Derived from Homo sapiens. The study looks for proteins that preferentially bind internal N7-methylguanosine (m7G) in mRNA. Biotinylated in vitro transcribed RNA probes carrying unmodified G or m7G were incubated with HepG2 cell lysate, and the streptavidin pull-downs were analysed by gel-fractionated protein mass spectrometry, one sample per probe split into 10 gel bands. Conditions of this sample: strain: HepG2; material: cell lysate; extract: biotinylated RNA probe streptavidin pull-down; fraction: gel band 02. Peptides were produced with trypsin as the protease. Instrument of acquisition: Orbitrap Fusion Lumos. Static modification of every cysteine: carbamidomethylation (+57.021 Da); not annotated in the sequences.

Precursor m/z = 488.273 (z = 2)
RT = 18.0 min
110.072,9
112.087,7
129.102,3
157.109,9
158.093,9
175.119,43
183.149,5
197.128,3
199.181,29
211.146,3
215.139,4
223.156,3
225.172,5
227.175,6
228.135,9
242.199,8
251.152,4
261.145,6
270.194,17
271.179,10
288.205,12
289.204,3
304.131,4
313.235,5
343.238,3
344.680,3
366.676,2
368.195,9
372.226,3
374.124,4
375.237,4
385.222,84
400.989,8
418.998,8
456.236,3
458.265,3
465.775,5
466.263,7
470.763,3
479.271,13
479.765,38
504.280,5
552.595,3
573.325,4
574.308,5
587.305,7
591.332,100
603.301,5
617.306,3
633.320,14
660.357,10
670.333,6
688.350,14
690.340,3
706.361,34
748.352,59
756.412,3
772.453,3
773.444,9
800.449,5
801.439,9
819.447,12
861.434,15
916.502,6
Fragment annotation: imm R-NH3 112.087, y1-H2O+ 157.109, y1-NH3+ 158.093, y1+ 175.119, internal TL-H2O 197.128, internal TL 215.139, a2+ 242.199, b2+ 270.194, y2-NH3+ 271.179, y2+ 288.205, b6++ 344.680, b3-NH3+ 368.195, y3-NH3+ 372.226, b3+ 385.222, prec-H2O++ 479.271, prec-NH3++ 479.765, y5-H2O+ 573.325, y5-NH3+ 574.308, b5+ 587.305, y5+ 591.332, a6+ 660.357, b6-H2O+ 670.333, b6+ 688.350, y6+ 706.361, a7+ 773.444, b7+ 801.439, y7+ 819.447
Interpretation: RLN[Deamidated]MATLR - firm
Modified residues: deamidation on N3
Theoretical neutral mass: 974.5331 Da
Protein: ATP-dependent RNA helicase A (DHX9, Q08211)
Species: Homo sapiens
Precursor neutral mass: 974.531 Da